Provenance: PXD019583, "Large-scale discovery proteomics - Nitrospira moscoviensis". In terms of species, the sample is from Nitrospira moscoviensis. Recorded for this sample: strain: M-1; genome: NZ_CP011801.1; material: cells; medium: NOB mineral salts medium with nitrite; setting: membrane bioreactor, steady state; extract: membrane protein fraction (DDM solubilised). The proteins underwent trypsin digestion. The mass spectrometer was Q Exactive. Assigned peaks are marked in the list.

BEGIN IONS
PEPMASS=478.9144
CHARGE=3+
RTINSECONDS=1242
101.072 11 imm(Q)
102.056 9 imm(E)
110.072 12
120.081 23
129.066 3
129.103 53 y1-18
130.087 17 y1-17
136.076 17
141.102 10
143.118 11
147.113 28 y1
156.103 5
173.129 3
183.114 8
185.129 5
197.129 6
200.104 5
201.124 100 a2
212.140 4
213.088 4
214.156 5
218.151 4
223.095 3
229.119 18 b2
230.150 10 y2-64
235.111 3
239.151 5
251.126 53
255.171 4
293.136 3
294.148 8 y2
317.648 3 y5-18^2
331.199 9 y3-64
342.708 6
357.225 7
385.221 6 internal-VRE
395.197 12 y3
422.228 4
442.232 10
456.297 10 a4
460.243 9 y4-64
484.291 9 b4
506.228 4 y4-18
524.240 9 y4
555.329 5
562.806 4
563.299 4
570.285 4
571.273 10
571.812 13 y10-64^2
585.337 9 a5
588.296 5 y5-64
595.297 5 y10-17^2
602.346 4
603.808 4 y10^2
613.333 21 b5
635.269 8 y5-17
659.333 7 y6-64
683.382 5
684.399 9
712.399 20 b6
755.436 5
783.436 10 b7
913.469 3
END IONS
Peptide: DLVREVAQETM(ox)K
Estimated confidence: almost certain
PTMs: oxidation on M11
Mass error: +2.0 ppm
Cleavages seen: 9 of 11
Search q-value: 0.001
From protein: Pyruvate, phosphate dikinase (ppdK, A0A0K2GF53)
Position in protein: 744-755
Species: Nitrospira moscoviensis
Precursor neutral mass: 1433.721 Da
Residues whose order the peaks leave open: D1-L2, V3-R4